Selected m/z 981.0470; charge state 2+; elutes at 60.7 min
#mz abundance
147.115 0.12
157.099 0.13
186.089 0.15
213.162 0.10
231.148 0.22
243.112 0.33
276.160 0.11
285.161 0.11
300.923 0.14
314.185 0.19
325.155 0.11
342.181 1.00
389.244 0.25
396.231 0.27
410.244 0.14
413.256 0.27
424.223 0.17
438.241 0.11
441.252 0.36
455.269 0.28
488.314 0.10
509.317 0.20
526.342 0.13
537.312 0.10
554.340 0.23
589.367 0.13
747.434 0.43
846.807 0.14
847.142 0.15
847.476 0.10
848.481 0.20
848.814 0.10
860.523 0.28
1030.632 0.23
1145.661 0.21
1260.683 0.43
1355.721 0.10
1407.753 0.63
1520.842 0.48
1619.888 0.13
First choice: VGGQVLFDDGLLGTTVLEK (prob. 0.99)
Modified residues: none; Molecular formula: C88H145N21O29; Calculated mass: 1960.0517 Da; Precursor error: +14.1 ppm; Matched intensity: 75%; Bond coverage: 14 of 18; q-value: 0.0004; Observed mass: 1960.079 Da
Peaks accounted for:
* 342.181 = b4
* 1407.753 = y13
* 1520.842 = y14
* 1260.683 = y12
* 747.434 = y7
* 441.252 = b5
* 243.112 = internal GGQ
* 860.523 = y8
* 413.256 = a5
* 389.244 = y3
* 554.340 = b6
* 1030.632 = y10
* 1145.661 = y11
* 314.185 = a4
* 424.223 = b5-NH3
* 186.089 = internal GQ
* 526.342 = a6
* 589.367 = y5
* 157.099 = b2
* 147.115 = y1
* 285.161 = internal GQV
* 325.155 = b4-NH3
* 276.160 = y2
* 213.162 = internal VL
* 488.314 = y4
* 537.312 = b6-NH3

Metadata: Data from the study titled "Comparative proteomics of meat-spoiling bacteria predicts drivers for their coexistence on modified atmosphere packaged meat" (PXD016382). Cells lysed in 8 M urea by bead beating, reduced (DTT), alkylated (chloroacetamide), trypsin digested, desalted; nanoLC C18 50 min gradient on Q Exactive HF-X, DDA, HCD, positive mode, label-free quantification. Sample details: material: bacterial cells; medium: meat simulation medium; time: exponential growth phase. Cleaved with trypsin. Data were collected with HCD fragmentation on Q Exactive HF-X.